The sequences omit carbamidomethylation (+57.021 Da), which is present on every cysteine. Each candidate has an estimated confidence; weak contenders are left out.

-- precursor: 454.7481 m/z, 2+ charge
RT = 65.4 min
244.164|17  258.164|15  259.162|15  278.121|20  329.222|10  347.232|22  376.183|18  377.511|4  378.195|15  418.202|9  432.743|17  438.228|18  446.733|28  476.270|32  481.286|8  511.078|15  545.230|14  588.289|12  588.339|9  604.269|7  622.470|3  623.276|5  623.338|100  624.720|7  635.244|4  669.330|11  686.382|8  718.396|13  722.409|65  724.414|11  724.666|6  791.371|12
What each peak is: 347.232 y(3) | 476.270 y(4) | 623.338 y(5) | 722.409 y(6) | 329.222 y(3)-H2O | 258.164 a(2)
Proposed peptides:
* WVFELSK	0.99
Modified residues: none | Formula: C45H65N9O11 | Monoisotopic mass: 907.4804 Da | Share of listed intensity explained: 44% | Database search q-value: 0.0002 | Neutral mass: 907.482 Da | Order not fixed by the main ion series: L5-K7

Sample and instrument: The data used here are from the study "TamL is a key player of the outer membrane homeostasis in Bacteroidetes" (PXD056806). In terms of species, the sample is from Flavobacterium johnsoniae. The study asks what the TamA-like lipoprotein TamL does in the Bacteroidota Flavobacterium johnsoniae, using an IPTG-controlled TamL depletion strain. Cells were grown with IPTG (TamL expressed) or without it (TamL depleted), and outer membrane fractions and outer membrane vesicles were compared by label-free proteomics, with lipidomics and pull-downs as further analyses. Experimental condition: medium: CYE medium. Digestion: trypsin. Spectra from timsTOF Pro.